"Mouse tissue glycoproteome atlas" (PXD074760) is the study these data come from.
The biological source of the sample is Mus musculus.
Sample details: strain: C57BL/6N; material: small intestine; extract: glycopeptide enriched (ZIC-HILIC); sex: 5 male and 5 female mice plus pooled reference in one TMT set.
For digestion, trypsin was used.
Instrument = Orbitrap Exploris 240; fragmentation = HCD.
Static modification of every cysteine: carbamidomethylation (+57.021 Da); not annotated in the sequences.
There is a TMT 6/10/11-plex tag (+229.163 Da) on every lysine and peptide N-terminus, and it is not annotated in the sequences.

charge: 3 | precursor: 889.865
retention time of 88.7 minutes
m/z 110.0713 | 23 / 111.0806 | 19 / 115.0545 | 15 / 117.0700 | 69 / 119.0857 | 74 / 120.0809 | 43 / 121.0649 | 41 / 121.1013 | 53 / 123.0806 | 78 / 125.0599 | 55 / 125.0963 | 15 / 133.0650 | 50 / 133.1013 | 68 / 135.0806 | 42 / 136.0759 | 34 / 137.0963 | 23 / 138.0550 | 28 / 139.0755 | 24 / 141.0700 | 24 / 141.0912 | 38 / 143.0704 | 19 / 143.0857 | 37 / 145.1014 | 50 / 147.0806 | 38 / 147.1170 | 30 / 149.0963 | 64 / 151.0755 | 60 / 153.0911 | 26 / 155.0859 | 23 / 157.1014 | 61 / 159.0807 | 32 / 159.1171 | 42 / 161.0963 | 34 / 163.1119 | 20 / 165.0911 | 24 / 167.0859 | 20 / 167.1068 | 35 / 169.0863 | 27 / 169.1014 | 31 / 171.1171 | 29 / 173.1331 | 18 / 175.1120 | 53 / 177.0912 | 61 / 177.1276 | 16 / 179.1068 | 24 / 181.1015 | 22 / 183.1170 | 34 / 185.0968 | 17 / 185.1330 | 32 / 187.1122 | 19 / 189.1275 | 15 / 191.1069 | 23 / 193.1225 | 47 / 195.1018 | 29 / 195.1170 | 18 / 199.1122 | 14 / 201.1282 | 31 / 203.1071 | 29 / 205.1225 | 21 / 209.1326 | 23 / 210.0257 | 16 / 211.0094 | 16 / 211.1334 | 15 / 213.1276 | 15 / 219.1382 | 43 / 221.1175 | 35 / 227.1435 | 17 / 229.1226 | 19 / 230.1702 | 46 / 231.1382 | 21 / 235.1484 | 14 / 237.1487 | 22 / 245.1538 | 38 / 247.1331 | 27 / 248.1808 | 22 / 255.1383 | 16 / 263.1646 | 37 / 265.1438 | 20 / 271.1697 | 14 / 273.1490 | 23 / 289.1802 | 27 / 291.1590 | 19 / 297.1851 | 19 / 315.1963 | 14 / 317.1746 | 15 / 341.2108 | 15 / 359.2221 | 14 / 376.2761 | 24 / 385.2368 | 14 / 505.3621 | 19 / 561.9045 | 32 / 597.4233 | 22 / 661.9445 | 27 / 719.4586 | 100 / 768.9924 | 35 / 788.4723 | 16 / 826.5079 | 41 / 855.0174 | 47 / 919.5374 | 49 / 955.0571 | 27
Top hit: KPLVIIAEDVDGEALSTLVLN (85%) or other (15%)
PTMs: only the fixed ones; Explained intensity: 14%; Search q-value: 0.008; Neutral mass: 2666.573 Da; Cleavage: one end was not made by the enzyme
Fragment ions:
| m/z | ion |
|---|---|
| 230.17 | whole tag |
| 505.36 | b5^2 |
| 561.90 | b6^2 |
| 597.42 | b7^2 |
| 661.94 | b8^2 |
| 719.46 | b9^2 |
| 768.99 | b10^2 |
| 826.51 | b11^2 |
| 855.02 | b12^2 |
| 919.54 | b13^2 |
| 955.06 | b14^2 |